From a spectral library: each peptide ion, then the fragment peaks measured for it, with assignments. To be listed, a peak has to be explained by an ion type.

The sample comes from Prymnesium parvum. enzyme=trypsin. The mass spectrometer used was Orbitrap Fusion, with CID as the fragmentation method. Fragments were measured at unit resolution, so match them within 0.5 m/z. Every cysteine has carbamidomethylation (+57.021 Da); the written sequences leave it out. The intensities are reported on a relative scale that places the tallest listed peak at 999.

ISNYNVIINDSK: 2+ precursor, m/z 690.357
<peaks>
- mz[234.1] = 183 = y2
- mz[315.3] = 116 = b3
- mz[349.2] = 159 = y3
- mz[445.2] = 74 = y4-H2O
- mz[450.3] = 213 = a4
- mz[463.2] = 999 = y4
- mz[464.1] = 163 = y4 M+1
- mz[478.2] = 188 = b4
- mz[575.3] = 151 = b5-NH3
- mz[576.3] = 954 = y5
- mz[577.3] = 164 = y5 M+1
- mz[590.3] = 131 = y10^2
- mz[592.3] = 148 = b5
- mz[633.9] = 120 = y11^2
- mz[671.4] = 130 = y6-H2O
- mz[672.3] = 249 = y6-NH3
- mz[674.3] = 507 = b6-NH3
- mz[675.3] = 114 = b6-NH3 M+1
- mz[681.9] = 813 = p-H2O^2
- mz[787.5] = 228 = b7-NH3
- mz[788.5] = 464 = y7
- mz[804.4] = 268 = b7
- mz[805.4] = 105 = b7 M+1
- mz[900.5] = 215 = b8-NH3
- mz[901.5] = 67 = b8-NH3 M+1
- mz[902.5] = 678 = y8
- mz[903.5] = 182 = y8 M+1
- mz[917.6] = 250 = b8
- mz[918.5] = 147 = b8 M+1
- mz[1065.6] = 225 = y9
- mz[1066.6] = 80 = y9 M+1
- mz[1146.6] = 172 = b10
- mz[1179.6] = 270 = y10
- mz[1180.6] = 129 = y10 M+1
- mz[1266.6] = 168 = y11
</peaks>
Conf.: 99%

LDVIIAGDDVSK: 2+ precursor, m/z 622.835
<peaks>
- mz[201.1] = 87 = a2
- mz[234.2] = 366 = y2
- mz[300.1] = 256 = a3
- mz[328.2] = 351 = b3
- mz[441.3] = 601 = b4
- mz[448.3] = 324 = y4
- mz[526.5] = 134 = a5
- mz[554.3] = 682 = b5
- mz[563.3] = 109 = y5
- mz[613.9] = 576 = p-H2O^2
- mz[691.3] = 842 = y7
- mz[804.4] = 999 = y8
- mz[917.6] = 288 = y9
- mz[918.4] = 141 = y9 M+1
- mz[1011.6] = 141 = b10
- mz[1016.5] = 113 = y10
</peaks>
Conf.: 99%

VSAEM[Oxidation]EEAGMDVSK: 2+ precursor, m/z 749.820
<peaks>
- mz[333.2] = 287 = y3
- mz[359.1] = 92 = a4
- mz[387.1] = 197 = b4
- mz[448.3] = 646 = y4
- mz[449.2] = 190 = y4 M+1
- mz[534.2] = 196 = b5
- mz[579.4] = 95 = y5
- mz[636.3] = 999 = y6
- mz[637.3] = 268 = y6 M+1
- mz[656.7] = 374 = y12^2
- mz[663.3] = 171 = b6
- mz[700.3] = 115 = y13^2
- mz[707.4] = 986 = y7
- mz[708.4] = 136 = y7 M+1
- mz[740.9] = 512 = p-H2O^2
- mz[774.3] = 102 = b7-H2O
- mz[792.3] = 402 = b7
- mz[836.3] = 434 = y8
- mz[837.2] = 106 = y8 M+1
- mz[863.3] = 179 = b8
- mz[902.4] = 97 = b9-H2O
- mz[965.5] = 546 = y9
- mz[966.5] = 223 = y9 M+1
- mz[1051.5] = 340 = b10
- mz[1112.4] = 749 = y10
- mz[1113.5] = 222 = y10 M+1
- mz[1166.5] = 190 = b11
- mz[1167.3] = 129 = b11 M+1
- mz[1241.5] = 201 = y11
- mz[1265.5] = 341 = b12
- mz[1266.4] = 301 = b12 M+1
- mz[1312.6] = 203 = y12
- mz[1313.5] = 157 = y12 M+1
- mz[1352.5] = 118 = b13
</peaks>
Conf.: 99%

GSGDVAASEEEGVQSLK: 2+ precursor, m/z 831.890
<peaks>
- mz[347.1] = 312 = y3
- mz[416.2] = 199 = b5
- mz[475.3] = 259 = y4
- mz[558.2] = 394 = b7
- mz[631.2] = 202 = y6
- mz[760.4] = 801 = y7
- mz[822.9] = 999 = p-H2O^2
- mz[889.5] = 191 = y8
- mz[1018.4] = 241 = y9
- mz[1105.5] = 864 = y10
- mz[1176.5] = 415 = y11
- mz[1188.5] = 579 = b13
- mz[1189.4] = 262 = b13 M+1
- mz[1247.5] = 429 = y12
</peaks>
Conf.: 99%